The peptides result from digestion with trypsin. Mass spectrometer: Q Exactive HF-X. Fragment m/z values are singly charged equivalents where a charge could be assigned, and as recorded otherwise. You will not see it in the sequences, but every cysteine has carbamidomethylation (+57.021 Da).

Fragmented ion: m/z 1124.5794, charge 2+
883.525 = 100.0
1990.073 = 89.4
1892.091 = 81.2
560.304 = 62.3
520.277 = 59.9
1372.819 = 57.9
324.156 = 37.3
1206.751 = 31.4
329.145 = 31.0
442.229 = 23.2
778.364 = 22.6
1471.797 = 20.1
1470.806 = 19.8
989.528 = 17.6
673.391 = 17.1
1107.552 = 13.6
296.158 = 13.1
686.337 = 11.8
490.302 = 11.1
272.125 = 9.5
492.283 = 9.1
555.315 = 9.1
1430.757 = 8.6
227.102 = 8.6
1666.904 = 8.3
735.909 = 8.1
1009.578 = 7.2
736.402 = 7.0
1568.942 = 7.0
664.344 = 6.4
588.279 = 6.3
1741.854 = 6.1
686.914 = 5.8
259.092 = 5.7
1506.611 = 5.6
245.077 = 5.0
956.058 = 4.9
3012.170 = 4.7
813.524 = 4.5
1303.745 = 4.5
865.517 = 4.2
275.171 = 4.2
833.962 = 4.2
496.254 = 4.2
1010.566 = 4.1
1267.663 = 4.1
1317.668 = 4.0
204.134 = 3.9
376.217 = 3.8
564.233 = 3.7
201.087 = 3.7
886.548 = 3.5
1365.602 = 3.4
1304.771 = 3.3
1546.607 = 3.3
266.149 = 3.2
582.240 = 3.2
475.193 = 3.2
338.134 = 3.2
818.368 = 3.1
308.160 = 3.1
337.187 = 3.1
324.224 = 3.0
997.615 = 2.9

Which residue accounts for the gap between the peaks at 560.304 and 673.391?
The residue matching the gap of 113.087 is leucine or isoleucine (L/I), residue mass 113.084.

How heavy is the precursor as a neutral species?
By the relation M = (m/z − 1.00728) × 2, M is 2247.144 Da.

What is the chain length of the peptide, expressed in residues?
The peptide has 21 residues.

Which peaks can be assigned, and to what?
204.134: y2+
227.102: internal EP
259.092: b2+
275.171: y3+
324.156: internal EPP
338.134: b3-H2O+
376.217: y4+
475.193: internal PS[Phospho]PI
490.302: y10-NH3++
520.277: internal PPEPV
560.304: y6+
564.233: b5-H2O+
582.240: b5+
588.279: internal PS[Phospho]PII
673.391: y7+
686.914: y14-H3PO4++
735.909: y14++
778.364: b7+
833.962: y16++
865.517: y9-H2O+
883.525: y9+
1206.751: y12+
1267.663: b12-H3PO4+
1372.819: y14-H3PO4+
1470.806: y14+
1471.797: y14+ 13C
1568.942: y16-H3PO4+
1666.904: y16+
1892.091: y19-H3PO4+
1990.073: y19+

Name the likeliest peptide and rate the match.
EEPPEPVPS[Phospho]PIIPILPSTAGK
P(correct): 0.99
Other possibilities: none

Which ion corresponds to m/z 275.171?
m/z 275.171, ion y3+, the last 3 residues (AGK), charge 1+.

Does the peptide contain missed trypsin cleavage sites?
It has none.

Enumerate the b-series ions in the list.
b2, b5 and b7.

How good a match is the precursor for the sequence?
The theoretical value, m/z 1124.5793, yields a relative error of +0.1 ppm.